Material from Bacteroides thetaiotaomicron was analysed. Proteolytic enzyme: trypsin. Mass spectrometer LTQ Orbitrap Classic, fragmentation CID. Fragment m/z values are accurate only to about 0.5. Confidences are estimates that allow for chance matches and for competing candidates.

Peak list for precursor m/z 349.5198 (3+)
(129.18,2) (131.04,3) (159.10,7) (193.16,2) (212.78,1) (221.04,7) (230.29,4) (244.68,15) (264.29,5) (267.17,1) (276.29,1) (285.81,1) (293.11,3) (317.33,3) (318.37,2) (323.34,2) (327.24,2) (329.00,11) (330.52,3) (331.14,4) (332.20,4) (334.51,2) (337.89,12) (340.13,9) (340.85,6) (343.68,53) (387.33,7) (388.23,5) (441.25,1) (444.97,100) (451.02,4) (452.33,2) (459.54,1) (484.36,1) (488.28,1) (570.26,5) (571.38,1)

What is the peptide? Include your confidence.
- GTDANEALKK, confident, 98%

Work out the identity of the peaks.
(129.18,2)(n/a) (131.04,3)(a2) (159.10,7)(b2) (193.16,2)(n/a) (212.78,1)(n/a) (221.04,7)(n/a) (230.29,4)(n/a) (244.68,15)(n/a) (264.29,5)(n/a) (267.17,1)(n/a) (276.29,1)(n/a) (285.81,1)(n/a) (293.11,3)(n/a) (317.33,3)(n/a) (318.37,2)(n/a) (323.34,2)(n/a) (327.24,2)(n/a) (329.00,11)(n/a) (330.52,3)(n/a) (331.14,4)(n/a) (332.20,4)(n/a) (334.51,2)(n/a) (337.89,12)(n/a) (340.13,9)(n/a) (340.85,6)(n/a) (343.68,53)(precursor-H2O+++) (387.33,7)(n/a) (388.23,5)(n/a) (441.25,1)(n/a) (444.97,100)(y8++) (451.02,4)(b9++) (452.33,2)(n/a) (459.54,1)(n/a) (484.36,1)(n/a) (488.28,1)(n/a) (570.26,5)(n/a) (571.38,1)(n/a)

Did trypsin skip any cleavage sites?
The number of missed sites is 1: after K9.

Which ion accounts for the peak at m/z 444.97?
m/z 444.97 = y8++; the last 8 residues (DANEALKK), charge 2+.

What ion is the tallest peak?
m/z 444.97 is identified as y8++, representing the last 8 residues (DANEALKK), charge 2+.

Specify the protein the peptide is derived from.
Nitrogen-fixing protein NifU (BatF92_14440, A0A0P0FRP9), residues 201 to 210; the same sequence is also encoded elsewhere (other genes: 1).